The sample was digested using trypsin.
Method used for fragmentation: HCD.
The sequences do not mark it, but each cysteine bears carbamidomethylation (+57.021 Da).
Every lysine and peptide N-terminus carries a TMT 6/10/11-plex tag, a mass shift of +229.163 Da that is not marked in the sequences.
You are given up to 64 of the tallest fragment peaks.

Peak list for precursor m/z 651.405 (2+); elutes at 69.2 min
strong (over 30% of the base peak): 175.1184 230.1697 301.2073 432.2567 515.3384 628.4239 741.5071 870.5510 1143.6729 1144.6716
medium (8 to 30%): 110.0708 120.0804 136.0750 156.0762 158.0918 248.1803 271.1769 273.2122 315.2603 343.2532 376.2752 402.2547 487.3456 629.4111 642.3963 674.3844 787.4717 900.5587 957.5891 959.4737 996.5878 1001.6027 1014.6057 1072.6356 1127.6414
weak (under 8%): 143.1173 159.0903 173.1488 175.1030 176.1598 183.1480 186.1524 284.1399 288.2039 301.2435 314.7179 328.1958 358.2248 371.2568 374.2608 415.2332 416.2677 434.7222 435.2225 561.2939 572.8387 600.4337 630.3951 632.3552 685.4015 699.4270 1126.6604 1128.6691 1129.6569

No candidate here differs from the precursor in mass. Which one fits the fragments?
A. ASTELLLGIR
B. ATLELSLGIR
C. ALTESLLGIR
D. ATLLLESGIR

D; ATLLLESGIR. b and y ions matched to peaks: 6 for A, 10 for B, 8 for C and 16 for D.

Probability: 99%
Fragment annotation: [(175.1184, "y1"), (288.2039, "y2"), (432.2567, "y4"), (561.2939, "y5"), (674.3844, "y6"), (787.4717, "y7"), (900.5587, "y8"), (1001.6027, "y9"), (301.2073, "b1"), (402.2547, "b2"), (515.3384, "b3"), (628.4239, "b4"), (741.5071, "b5"), (870.5510, "b6"), (957.5891, "b7"), (1014.6057, "b8"), (158.0918, "y1-NH3"), (271.1769, "y2-NH3"), (328.1958, "y3-NH3"), (415.2332, "y4-NH3"), (996.5878, "b8-H2O"), (273.2122, "a1"), (374.2608, "a2"), (487.3456, "a3"), (642.3963, "precursor-H2O++"), (230.1697, "intact tag")]